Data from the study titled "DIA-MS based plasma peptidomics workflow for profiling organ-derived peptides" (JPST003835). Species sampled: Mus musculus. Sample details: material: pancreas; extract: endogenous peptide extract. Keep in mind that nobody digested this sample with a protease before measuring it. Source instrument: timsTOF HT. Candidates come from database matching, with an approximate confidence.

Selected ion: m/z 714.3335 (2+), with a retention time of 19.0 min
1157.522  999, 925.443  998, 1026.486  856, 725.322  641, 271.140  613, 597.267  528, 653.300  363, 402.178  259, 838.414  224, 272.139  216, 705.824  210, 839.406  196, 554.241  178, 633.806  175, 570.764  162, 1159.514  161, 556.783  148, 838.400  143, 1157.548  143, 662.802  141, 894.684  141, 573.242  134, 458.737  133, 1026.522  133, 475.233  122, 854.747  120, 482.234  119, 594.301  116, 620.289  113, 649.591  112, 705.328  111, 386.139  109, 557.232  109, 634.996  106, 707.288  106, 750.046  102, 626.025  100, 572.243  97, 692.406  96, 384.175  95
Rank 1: NGVMTSIQDRYGS (secure, 99%)
PTMs: none; Formula: C58H94N18O22S; Precursor error: +1.0 ppm; Matched intensity: 67%; Backbone bonds with an ion: 7 of 12; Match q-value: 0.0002; Source protein: ADP-ribosylation factor GTPase-activating protein 3 (Arfgap3, Q9D8S3); Location: 511-523; Protein's organism: Mus musculus; Precursor neutral mass: 1426.652 Da; Stretches of unproven order: N1-V3, R10-S13
Peak annotations: 482.234 y_4, 597.267 y_5, 725.322 y_6, 838.400 y_7, 925.443 y_8, 1026.486 y_9, 1157.522 y_10, 271.140 b_3, 402.178 b_4, 570.764 y_10-NH3++, 620.289 y_11-NH3++, 384.175 b_4-H2O, 572.243 b_6-H2O, 573.242 b_6-NH3, 653.300 b_12-NH3++, 705.328 precursor-H2O++, 705.824 precursor-NH3++